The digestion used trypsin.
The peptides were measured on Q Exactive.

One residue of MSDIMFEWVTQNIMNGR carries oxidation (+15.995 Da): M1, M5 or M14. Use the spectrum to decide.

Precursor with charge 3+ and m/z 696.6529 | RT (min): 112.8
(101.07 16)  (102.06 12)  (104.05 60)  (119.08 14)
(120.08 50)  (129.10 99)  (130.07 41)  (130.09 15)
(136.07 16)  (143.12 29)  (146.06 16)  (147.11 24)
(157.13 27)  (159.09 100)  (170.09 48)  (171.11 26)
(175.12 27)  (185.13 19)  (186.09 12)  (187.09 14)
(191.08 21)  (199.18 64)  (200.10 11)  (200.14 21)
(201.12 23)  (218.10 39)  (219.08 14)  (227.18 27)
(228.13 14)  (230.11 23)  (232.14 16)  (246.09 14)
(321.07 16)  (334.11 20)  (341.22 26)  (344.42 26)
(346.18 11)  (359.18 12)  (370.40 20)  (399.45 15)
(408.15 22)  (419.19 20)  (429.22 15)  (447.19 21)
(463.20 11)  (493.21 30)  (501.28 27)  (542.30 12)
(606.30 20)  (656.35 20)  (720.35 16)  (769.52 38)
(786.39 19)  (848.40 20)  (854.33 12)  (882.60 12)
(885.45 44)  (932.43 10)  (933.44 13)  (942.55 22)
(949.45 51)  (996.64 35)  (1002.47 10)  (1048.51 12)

M14 is the site: MSDIMFEWVTQNIM(+15.99)NGR. The assignment to M14 agrees with y4 at 493.21, y5 at 606.30 and y8 at 949.45, while the assignment to M5 does not. The assignment to M14 agrees with b4 at 447.19, y4 at 493.21 and y8 at 949.45, while the assignment to M1 does not.

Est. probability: 0.99
Assignments:
immonium W 159.09
immonium M 104.05
y8 949.45
immonium F 120.08
y8-CH4SO 885.45
y4 493.21
y1 175.12
int(MFE) 408.15
b4 447.19
a2 191.08
y6-CH4SO 656.35
y5 606.30
a4 419.19
b3 334.11
y7 848.40
y6 720.35
y2 232.14
immonium Q 101.07
y4-CH4SO 429.22
b2 219.08
y9 1048.51
immonium E 102.06
y5-CH4SO 542.30
b7 854.33
y3 346.18
int(FEW) 463.20
y8-NH3 932.43